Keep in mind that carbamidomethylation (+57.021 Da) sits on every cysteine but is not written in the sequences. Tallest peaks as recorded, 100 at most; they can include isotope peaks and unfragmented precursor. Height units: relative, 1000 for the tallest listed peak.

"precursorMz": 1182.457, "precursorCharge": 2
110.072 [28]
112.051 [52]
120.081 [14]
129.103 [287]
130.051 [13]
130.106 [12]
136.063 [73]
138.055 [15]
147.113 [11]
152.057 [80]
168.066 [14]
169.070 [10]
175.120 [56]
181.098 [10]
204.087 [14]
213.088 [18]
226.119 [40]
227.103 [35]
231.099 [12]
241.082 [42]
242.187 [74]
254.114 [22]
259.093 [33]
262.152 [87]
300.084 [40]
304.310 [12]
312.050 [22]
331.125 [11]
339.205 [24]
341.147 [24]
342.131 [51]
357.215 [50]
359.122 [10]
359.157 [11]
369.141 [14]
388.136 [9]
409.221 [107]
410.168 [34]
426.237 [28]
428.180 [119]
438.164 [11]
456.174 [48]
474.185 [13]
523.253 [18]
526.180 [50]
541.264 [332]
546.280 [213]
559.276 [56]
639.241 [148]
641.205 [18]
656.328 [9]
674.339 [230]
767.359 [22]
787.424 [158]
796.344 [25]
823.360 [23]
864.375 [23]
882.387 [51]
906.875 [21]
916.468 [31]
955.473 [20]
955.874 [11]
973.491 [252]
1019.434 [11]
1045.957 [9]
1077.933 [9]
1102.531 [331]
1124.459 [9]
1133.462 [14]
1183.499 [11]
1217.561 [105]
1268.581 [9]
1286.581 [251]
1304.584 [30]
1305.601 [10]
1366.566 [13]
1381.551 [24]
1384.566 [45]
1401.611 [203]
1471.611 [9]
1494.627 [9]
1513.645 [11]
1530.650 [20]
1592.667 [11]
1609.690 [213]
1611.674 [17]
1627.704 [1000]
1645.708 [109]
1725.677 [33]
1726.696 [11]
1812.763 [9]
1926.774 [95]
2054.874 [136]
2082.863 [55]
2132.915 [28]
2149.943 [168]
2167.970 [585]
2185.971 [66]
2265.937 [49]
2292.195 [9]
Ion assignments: 110.07: Imm-H | 120.08: Imm-F | 175.12: y1 | 213.09: internal DP | 227.10: internal PE | 242.19: b2 | 262.15: y2 | 339.21: b3-H2O | 342.13: internal DPE | 357.22: b3 | 409.22: y3 | 426.24: b4-H3PO4 | 541.26: b5-H3PO4 | 546.28: y4 | 639.24: b5 | 656.33: y5-H2O | 674.34: y5 | 767.36: b7-H3PO4 | 787.42: y6 | 882.39: b8-H3PO4 | 916.47: y7 | 955.47: y8-H2O | 973.49: y8 | 1102.53: y9 | 1217.56: y10 | 1286.58: y11-H3PO4 | 1384.57: y11 | 1401.61: y12-H3PO4 | 1530.65: y13-H3PO4 | 1627.70: y14-H3PO4 | 1725.68: y14
Ranked matches: {"IKDS(ph)DPEDS(ph)DEGEIQHFSR": 0.99}
Molecular formula: C91H140N26O44P2
Theoretical neutral mass: 2362.8992 Da
Explained intensity: 56%
Cleavages seen: 14 of 18
Protein match: Battenin (A0A913X3C5)
Measured neutral mass: 2362.899 Da

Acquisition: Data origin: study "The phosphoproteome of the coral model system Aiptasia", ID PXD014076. Species: Exaiptasia diaphana. Sample details: material: whole anemones; extract: TiO2 phosphopeptide enrichment after high pH fractionation. Proteins were cut into peptides with trypsin. These are deconvoluted peaks, so an ion of higher charge, the precursor included, can appear at its 1+ m/z.